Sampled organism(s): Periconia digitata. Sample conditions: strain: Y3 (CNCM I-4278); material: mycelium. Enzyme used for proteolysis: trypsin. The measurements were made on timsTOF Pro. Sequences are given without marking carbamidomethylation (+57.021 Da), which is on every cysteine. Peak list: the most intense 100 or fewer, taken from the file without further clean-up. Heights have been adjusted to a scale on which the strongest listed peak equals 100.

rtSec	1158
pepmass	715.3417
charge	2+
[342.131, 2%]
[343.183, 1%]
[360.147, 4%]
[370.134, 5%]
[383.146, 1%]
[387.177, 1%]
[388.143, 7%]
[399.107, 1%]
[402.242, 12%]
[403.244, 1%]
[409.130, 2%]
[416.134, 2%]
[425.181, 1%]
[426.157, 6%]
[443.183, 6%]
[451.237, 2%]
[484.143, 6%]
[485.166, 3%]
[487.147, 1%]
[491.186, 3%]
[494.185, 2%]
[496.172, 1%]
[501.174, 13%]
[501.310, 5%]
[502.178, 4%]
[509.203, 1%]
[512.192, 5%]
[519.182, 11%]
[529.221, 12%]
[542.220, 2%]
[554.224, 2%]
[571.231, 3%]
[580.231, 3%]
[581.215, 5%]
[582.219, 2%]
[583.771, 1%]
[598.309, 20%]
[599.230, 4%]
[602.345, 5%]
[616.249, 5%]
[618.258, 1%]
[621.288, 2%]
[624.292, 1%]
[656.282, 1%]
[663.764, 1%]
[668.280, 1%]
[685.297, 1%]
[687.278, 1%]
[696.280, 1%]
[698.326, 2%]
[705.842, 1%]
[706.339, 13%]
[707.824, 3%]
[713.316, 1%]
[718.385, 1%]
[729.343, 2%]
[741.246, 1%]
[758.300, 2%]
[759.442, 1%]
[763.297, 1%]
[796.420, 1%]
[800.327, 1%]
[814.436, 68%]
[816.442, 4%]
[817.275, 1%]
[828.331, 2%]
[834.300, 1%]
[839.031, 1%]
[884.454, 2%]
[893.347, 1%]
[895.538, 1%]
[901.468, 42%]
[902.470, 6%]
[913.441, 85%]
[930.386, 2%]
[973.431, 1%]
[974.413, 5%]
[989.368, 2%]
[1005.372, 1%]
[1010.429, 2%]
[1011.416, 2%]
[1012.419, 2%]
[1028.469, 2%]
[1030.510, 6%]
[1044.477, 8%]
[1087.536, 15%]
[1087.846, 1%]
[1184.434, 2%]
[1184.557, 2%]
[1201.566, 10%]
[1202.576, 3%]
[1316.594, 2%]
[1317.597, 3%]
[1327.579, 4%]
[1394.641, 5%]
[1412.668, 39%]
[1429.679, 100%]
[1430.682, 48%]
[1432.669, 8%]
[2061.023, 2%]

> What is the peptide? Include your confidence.
#1 LDNGESPDTVLNR, probability 99%

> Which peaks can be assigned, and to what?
{"402.242": "y3", "501.310": "y4", "814.436": "y7", "901.468": "y8", "451.237": "y8++", "1030.510": "y9", "1087.536": "y10", "1201.566": "y11", "1316.594": "y12", "529.221": "b5", "616.249": "b6", "828.331": "b8", "796.420": "y7-H2O", "1184.557": "y11-NH3", "512.192": "b5-NH3", "599.230": "b6-NH3", "696.280": "b7-NH3", "1010.429": "b10-H2O", "1011.416": "b10-NH3", "706.339": "parent-H2O++", "1429.679": "parent", "388.143": "int NGES", "403.244": "y3 M+1", "902.470": "y8 M+1", "1012.419": "b10-NH3 M+1", "1202.576": "y11 M+1", "1317.597": "y12 M+1", "1430.682": "parent M+1"}

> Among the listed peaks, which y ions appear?
y3, y4, y7, y8, y9, y10, y11 and y12.

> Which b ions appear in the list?
b5, b6 and b8.